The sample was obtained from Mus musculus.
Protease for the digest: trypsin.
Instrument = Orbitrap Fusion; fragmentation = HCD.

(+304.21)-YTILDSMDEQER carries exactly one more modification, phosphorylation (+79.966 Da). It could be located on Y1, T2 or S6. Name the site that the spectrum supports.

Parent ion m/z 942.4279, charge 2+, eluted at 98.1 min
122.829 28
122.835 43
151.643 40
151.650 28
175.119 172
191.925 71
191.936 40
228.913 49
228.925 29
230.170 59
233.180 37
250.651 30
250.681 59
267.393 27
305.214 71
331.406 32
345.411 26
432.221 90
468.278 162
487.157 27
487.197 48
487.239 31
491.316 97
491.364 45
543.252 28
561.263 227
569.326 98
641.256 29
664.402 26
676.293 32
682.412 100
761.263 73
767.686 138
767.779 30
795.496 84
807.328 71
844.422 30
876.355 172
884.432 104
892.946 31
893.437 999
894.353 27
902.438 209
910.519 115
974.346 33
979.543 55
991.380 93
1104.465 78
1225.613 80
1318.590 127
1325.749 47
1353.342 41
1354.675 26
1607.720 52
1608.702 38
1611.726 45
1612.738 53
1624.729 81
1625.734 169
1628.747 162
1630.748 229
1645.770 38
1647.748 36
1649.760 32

The site is S6: (+304.21)-YTILDS(+79.97)MDEQER. Agreement with b2 at 569.326, b3 at 682.412 and b5 at 910.519 is found for S6 but not for T2. b1 at 468.278, b3 at 682.412 and b5 at 910.519 can be matched with the modification on S6, but not with it on Y1.

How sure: near certain, 99%
Fragment annotation:
mz,ion
175.119,y1
305.214,intact tag
432.221,y3
468.278,b1
543.252,y4-18
561.263,y4
569.326,b2
664.402,b3-18
676.293,y5
682.412,b3
795.496,b4
807.328,y6
876.355,y7-98
893.437,prec-98^2+
910.519,b5
979.543,b6-98
991.380,y8-98
1104.465,y9-98
1225.613,b8-98
1318.590,y11-98